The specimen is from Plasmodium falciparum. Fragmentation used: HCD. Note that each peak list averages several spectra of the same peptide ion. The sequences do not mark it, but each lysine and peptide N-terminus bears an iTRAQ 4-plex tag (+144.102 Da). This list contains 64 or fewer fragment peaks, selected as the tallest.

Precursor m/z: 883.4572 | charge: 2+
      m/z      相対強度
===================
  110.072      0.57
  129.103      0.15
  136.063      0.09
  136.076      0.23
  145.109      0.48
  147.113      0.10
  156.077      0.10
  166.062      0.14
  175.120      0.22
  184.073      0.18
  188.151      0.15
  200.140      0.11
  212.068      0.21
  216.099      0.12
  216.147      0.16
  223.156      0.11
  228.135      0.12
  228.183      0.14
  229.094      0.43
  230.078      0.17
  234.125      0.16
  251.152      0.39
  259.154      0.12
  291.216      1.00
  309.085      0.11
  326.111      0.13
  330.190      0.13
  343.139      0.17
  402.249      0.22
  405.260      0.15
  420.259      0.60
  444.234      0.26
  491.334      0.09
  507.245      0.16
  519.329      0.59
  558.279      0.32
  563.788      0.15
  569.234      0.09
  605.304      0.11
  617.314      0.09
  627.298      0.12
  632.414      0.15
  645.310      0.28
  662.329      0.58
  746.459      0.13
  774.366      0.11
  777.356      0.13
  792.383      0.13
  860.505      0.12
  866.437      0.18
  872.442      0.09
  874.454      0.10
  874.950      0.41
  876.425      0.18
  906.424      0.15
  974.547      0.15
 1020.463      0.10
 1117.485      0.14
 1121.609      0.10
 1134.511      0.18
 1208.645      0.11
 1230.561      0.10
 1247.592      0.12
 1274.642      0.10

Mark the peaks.
m/z 291.22: y1 +K
m/z 420.26: y2 +E
m/z 519.33: y3 +V
m/z 632.41: y4 +I
m/z 746.46: y5 +N
m/z 860.51: y6 +N
m/z 974.55: y7 +N
m/z 1121.61: y8 +F
m/z 1208.65: y9 +S
m/z 216.15: b1 +A
m/z 330.19: b2 +N
m/z 444.23: b3 +N
m/z 558.28: b4 +N
m/z 645.31: b5 +S
m/z 792.38: b6 +F
m/z 906.42: b7 +N
m/z 1020.46: b8 +N
m/z 1134.51: b9 +N
m/z 1247.59: b10 +I
m/z 402.25: y2-H2O
m/z 627.30: b5-H2O
m/z 774.37: b6-H2O
m/z 1117.49: b9-NH3
m/z 1230.56: b10-NH3
m/z 188.15: a1
m/z 617.31: a5
m/z 874.45: precursor-H2O 2+
m/z 874.95: precursor-NH3 2+
m/z 200.14: int NI-CO
m/z 228.14: int NI
m/z 229.09: int NN
m/z 343.14: int NNN
m/z 145.11: tag ion

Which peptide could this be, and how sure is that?
ANNNSFNNNIVEK
ID confidence: very strong, 99%
Also possible: n/a